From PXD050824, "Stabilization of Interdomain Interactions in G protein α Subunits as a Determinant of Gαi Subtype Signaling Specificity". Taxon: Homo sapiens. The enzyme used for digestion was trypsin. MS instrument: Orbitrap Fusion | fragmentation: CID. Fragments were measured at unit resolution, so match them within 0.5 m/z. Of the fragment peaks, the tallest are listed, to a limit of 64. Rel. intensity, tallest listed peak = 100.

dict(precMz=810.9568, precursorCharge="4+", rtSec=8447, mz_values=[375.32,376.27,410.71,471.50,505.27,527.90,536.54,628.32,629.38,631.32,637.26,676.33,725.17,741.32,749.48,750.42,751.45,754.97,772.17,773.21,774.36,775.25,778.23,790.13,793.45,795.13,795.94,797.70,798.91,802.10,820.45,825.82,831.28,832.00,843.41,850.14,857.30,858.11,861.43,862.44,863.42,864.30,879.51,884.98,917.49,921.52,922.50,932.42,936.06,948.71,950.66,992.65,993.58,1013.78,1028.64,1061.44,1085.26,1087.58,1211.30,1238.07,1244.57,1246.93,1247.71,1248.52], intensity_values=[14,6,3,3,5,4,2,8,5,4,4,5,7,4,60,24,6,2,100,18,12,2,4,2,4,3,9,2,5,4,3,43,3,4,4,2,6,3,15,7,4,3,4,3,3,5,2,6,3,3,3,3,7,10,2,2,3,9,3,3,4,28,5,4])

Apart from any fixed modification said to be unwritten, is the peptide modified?
Yes. Modification list: a TMT 6/10/11-plex tag on the N-terminus, a TMT 6/10/11-plex tag on K10 and a TMT 6/10/11-plex tag on K22.

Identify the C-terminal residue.
The residue is lysine (K).

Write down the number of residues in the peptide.
22 residues.

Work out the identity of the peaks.
ion	m/z
y2	505.27
y4	749.48
y4^2	375.32
y5	820.45
y6	921.52
y13^2	1028.64
y14^2	1085.26
b4	628.32
b10^2	772.17
b12^2	884.98
b14^2	1013.78
b15^2	1087.58
b17^2	1211.30
b18^2	1246.93
y4 M+1	750.42
y6 M+1	922.50

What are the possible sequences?
* [TMT6plex]-VLSVDESIIK[TMT6plex]PEQEFFTAPFEK[TMT6plex] [99%]

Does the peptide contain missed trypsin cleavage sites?
None were missed.

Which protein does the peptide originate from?
Anoctamin-6 (ANO6, Q4KMQ2), residues 167 to 188.